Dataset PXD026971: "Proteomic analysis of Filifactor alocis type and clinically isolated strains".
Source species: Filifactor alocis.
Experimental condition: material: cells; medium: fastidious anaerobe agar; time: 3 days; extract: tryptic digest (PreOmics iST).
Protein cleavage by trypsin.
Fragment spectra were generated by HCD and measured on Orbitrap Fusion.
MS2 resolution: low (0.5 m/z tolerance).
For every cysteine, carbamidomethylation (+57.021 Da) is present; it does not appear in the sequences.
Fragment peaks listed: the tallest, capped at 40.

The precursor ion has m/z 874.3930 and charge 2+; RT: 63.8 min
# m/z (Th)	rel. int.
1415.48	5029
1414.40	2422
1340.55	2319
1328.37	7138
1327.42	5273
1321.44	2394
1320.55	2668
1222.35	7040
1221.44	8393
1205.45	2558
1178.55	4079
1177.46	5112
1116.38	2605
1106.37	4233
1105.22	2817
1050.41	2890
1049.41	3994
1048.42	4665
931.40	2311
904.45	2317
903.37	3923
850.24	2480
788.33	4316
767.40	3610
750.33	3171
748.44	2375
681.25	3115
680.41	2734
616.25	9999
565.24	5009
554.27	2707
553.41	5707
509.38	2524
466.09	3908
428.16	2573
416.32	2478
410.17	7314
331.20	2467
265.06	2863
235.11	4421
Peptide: YTYVGNFDATPDN[Deamidated]AAK, moderate, 80%
Peak identities: 616.25: y6, 788.33: y8, 903.37: y9, 1050.41: y10, 1221.44: y12, 1320.55: y13, 265.06: b2, 428.16: b3, 410.17: b3-H2O, 680.41: b6-H2O, 681.25: b6-NH3, 904.45: y9 isotope, 1222.35: y12 isotope, 1321.44: y13 isotope